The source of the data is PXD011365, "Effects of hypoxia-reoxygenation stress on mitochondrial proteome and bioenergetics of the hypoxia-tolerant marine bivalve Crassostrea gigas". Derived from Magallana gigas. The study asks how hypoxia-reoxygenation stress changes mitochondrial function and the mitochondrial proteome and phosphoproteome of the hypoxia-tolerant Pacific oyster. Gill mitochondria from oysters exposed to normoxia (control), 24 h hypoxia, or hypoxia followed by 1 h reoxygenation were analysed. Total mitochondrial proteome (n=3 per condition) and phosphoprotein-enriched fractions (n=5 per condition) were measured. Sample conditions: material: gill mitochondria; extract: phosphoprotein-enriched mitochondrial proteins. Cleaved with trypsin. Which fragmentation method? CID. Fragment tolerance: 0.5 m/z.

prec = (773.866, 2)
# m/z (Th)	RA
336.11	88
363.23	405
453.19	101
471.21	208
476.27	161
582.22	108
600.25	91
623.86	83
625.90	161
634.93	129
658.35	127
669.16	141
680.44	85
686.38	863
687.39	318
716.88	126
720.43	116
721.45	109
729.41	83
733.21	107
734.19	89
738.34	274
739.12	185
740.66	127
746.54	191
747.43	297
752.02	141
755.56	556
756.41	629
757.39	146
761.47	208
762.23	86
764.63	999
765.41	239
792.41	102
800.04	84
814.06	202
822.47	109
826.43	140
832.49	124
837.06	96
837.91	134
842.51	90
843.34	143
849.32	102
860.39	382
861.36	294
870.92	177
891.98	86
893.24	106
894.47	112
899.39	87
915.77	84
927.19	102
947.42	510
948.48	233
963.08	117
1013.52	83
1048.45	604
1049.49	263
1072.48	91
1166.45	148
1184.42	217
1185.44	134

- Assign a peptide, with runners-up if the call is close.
  YDGYTSC[Propionamide]PLITSR (confidence 90%)

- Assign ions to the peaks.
  764.63: prec-H2O++
686.38: y6
1048.45: y9
947.42: y8
363.23: y3
860.39: y7
687.39: y6 13C
1049.49: y9 13C
948.48: y8 13C
1184.42: b10
471.21: a4
476.27: y4
1166.45: b10-H2O
843.34: b7-H2O or y7-NH3
1185.44: b10 13C
634.93: y11++
582.22: b5-H2O
600.25: b5
336.11: b3

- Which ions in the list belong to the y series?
  y3, y4, y6, y7, y8, y9 and y11.

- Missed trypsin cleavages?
  No site was missed.

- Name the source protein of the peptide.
  Sulfide:quinone oxidoreductase, mitochondrial (CGI_10002617, K1QTY5), residues 366 to 378 (not unique: other genes encoding it, 2).